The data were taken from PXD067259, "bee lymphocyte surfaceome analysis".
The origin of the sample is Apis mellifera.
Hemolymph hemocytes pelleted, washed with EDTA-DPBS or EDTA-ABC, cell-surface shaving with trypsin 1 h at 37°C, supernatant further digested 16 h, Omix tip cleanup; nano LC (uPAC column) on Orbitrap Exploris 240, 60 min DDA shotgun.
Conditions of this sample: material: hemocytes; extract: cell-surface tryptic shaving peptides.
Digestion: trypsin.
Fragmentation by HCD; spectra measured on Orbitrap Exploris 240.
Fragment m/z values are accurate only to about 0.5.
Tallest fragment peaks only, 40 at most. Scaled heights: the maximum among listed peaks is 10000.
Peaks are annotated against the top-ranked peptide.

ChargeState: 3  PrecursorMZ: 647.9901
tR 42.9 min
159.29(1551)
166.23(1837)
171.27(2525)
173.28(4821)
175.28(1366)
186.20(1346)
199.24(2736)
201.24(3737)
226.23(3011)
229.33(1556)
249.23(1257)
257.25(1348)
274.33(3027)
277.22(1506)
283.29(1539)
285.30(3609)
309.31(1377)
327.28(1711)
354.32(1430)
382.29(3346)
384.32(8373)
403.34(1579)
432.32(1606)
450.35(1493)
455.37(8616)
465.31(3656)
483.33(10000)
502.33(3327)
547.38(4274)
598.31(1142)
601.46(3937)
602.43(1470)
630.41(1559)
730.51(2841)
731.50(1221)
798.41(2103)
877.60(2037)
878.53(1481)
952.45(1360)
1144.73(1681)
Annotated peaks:
* 173.28 = a2
* 175.28 = y1
* 201.24 = b2
* 257.25 = y2-NH3
* 274.33 = y2
* 403.34 = y3
* 502.33 = y4
* 601.46 = y5
* 602.43 = y5 isotope
* 730.51 = y6
* 731.50 = y6 isotope
* 798.41 = b7
* 877.60 = y7
* 878.53 = y7 isotope
* 952.45 = b9
* 1144.73 = y10
Potential peptides:
- SLDDEHTPGIFEVVEVR: 99%
Mods: none | Calculated monoisotopic mass: 1940.9480 Da | Error: +0.3 ppm | Cleavages seen: 10 of 16 | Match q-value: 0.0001 | Organism: Apis mellifera | Measured neutral mass: 1940.948 Da